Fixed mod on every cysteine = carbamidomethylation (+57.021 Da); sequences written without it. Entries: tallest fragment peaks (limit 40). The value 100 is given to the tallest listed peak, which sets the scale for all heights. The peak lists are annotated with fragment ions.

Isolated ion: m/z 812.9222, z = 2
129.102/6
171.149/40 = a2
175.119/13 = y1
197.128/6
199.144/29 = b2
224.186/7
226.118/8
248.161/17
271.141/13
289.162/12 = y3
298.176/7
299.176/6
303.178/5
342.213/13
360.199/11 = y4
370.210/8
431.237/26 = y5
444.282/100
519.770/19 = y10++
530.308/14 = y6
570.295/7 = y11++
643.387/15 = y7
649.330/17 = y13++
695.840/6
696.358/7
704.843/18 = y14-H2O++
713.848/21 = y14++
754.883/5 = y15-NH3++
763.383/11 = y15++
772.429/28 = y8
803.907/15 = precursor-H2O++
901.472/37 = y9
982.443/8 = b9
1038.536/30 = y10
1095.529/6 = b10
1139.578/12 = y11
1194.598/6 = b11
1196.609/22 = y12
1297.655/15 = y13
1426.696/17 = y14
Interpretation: VVETGTHEELVAAGGR, 0.99
Mass error: +5.0 ppm
Bonds covered: 14 of 15
Observed mass: 1623.830 Da

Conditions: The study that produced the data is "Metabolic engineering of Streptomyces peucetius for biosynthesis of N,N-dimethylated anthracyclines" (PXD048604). Taxon: Streptomyces peucetius subsp. caesius. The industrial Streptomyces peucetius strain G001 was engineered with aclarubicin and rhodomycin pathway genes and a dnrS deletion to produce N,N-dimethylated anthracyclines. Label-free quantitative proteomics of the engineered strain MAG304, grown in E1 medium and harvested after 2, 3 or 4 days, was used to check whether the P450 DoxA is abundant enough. Digestion protease: trypsin. Fragmentation was carried out by HCD, with Q Exactive HF as the instrument.